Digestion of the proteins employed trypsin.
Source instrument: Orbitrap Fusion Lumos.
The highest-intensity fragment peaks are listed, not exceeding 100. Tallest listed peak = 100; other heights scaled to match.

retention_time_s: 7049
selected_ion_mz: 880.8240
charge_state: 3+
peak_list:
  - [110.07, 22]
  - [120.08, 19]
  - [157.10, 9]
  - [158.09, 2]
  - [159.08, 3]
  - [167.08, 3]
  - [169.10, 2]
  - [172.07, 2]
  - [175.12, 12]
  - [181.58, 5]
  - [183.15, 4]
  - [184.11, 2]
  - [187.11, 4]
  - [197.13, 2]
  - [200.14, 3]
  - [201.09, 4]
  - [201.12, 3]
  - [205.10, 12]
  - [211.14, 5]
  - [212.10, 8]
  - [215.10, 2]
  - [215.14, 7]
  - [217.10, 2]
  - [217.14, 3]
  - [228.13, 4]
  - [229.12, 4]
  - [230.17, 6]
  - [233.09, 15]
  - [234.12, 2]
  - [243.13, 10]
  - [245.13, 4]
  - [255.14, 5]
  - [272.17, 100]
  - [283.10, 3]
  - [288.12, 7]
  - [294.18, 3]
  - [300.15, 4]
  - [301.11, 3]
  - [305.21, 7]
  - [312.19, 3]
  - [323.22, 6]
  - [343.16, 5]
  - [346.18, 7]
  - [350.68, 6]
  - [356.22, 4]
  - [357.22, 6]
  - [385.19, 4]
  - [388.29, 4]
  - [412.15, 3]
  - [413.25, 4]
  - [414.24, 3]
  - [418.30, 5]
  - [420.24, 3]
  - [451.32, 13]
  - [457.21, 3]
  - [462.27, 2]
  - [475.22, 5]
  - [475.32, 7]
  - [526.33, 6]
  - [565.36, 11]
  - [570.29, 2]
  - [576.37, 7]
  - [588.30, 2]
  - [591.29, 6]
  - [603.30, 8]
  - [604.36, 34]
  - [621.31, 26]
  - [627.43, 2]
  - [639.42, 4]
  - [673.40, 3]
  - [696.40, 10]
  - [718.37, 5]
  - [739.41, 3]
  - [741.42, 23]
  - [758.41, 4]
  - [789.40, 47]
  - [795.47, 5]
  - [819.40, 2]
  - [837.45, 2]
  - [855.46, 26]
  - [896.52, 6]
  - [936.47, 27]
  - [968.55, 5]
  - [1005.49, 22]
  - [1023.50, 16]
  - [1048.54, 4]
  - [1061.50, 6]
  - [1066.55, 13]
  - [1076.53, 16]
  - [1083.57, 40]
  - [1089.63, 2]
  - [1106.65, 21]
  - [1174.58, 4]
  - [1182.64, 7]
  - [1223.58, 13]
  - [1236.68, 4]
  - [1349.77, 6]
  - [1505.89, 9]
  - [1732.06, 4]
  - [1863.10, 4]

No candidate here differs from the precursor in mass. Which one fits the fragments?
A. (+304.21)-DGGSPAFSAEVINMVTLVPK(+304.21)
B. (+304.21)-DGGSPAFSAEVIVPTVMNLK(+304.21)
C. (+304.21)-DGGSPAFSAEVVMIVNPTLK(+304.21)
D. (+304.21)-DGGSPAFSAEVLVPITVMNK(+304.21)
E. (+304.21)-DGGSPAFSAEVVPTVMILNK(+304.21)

The answer is D.

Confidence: 99%
Fragment annotation: y1 (451.32), y2 (565.36), y3 (696.40), y4 (795.47), y5 (896.52), y7 (1106.65), b1 (420.24), b4 (621.31), b5 (718.37), b6 (789.40), b7 (936.47), b8 (1023.50), b10 (1223.58), y7-NH3 (1089.63), b4-H2O (603.30), b8-H2O (1005.49), b9-H2O (1076.53), internal-SAE (288.12), internal-PIT-H2O (294.18), internal-AEV (300.15), internal-PIT (312.19), imm(F) (120.08), intact tag (305.21)